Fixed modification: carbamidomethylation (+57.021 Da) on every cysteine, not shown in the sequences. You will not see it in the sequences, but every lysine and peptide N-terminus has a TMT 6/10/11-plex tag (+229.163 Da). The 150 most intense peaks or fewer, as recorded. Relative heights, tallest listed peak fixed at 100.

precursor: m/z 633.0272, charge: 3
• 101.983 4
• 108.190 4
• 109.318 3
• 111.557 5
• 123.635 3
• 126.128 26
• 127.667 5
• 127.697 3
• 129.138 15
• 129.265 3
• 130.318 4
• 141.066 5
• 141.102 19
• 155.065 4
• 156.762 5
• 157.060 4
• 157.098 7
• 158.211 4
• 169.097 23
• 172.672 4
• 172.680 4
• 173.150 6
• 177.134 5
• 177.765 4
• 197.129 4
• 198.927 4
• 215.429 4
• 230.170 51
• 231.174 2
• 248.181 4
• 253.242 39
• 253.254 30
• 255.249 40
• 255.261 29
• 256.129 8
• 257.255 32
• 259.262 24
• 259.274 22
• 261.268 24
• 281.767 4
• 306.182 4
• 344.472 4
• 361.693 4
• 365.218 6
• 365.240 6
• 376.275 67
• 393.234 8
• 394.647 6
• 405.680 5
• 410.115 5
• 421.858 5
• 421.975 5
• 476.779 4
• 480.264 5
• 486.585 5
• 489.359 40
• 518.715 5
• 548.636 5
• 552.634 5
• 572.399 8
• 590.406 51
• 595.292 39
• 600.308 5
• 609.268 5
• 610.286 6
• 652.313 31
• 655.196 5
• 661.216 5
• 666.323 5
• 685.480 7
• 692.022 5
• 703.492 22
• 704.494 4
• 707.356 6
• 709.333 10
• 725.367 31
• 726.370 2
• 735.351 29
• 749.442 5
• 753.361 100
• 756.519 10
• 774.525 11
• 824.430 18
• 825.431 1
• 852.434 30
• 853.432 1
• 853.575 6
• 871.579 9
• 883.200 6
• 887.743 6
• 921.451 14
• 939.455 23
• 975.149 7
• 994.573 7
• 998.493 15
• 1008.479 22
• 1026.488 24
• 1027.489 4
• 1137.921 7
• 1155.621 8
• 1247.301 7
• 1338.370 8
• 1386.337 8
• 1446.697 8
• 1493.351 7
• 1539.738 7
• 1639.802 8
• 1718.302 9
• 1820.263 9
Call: YSDGTVSSPALTIK
Estimated confidence: high
Modifications: only the fixed ones | Calculated monoisotopic mass: 1896.0610 Da | Cleavages seen: 13 of 13 | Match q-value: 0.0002 | Protein: Obscurin-RhoGEF (MGAL_10B050380, A0A8B6D3Z8) | Position in protein: 2280-2293 | Species: Mytilus galloprovincialis | Neutral mass: 1896.060 Da | Order taken from the database: none
Identified fragments: 753.36 b5+, 376.28 y1+, 590.41 y3+, 230.17 intact tag, 489.36 y2+, 595.29 b3+, 652.31 b4+, 725.37 a5+, 852.43 b6+, 735.35 b5-H2O+, 126.13 reporter ion, 1026.49 b8+, 939.46 b7+, 169.10 internal PA, 1008.48 b8-H2O+, 703.49 y4+, 141.10 internal PA-CO, 824.43 a6+, 998.49 a8+, 129.14 reporter ion, 921.45 b7-H2O+, 774.53 y5+, 756.52 y5-H2O+, 871.58 y6+, 256.13 internal SPA, 393.23 b1+, 572.40 y3-H2O+, 685.48 y4-H2O+, 853.58 y6-H2O+, 365.24 a1+, 480.26 b2+, 704.49 y4+ isotope, 1027.49 b8+ isotope, 231.17 intact tag isotope, 726.37 a5+ isotope, 825.43 a6+ isotope, 853.43 b6+ isotope

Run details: Sample: Mytilus galloprovincialis. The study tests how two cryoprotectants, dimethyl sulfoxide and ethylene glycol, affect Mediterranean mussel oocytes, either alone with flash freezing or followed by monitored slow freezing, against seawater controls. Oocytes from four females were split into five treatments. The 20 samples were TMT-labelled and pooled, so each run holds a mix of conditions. Sample conditions: material: oocytes; multiplexed conditions: seawater control, DMSO 1.5 M, ethylene glycol 1.5 M, each cryoprotectant with flash freezing or monitored slow freezing; fraction: 5. Digestion enzyme: trypsin. Instrument of acquisition: LTQ Orbitrap Elite.